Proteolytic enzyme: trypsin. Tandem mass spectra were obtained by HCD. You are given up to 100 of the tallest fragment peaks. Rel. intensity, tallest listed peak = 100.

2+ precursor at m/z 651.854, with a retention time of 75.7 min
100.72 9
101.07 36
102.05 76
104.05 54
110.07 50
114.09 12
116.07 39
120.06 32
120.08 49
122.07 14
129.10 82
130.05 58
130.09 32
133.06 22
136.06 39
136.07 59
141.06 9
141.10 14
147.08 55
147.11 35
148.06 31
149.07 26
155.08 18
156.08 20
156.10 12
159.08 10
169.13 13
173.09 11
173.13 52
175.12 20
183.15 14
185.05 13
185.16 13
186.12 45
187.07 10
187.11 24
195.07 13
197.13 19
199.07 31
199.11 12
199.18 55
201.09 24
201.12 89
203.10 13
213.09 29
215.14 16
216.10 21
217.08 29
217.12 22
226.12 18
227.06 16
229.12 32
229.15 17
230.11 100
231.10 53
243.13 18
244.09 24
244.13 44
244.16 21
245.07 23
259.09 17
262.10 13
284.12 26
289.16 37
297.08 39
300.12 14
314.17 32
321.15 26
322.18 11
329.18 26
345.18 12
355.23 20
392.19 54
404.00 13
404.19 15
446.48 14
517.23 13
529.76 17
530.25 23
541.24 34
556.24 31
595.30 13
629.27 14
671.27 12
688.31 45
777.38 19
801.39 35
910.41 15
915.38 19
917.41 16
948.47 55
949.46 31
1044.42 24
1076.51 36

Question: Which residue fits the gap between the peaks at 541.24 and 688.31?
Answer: The gap is 147.07, which matches phenylalanine (F), residue mass 147.07.

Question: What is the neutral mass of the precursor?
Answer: Neutral mass: 1301.693 Da; formula: (m/z − 1.00728) × 2.

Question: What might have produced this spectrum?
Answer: LIQFLFHDNR
Confidence in the match: 99%

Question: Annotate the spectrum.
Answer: {"imm. Q": 101.07, "imm. H": 110.07, "imm. F": 120.08, "y1": 175.12, "a2": 199.18, "y2": 289.16, "b3": 355.23, "y6-H2O^2": 392.19, "y3": 404.19, "y8-H2O^2": 529.76, "y8-NH3^2": 530.25, "y4": 541.24, "y9^2": 595.30, "y5": 688.31, "y6": 801.39, "y7": 948.47, "y8": 1076.51}

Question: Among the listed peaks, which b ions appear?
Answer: b3.

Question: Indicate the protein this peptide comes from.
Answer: Transposase (putative) YhgA-like domain-containing protein (GXM18_02200, A0ABX6J2V8), residues 297 to 306.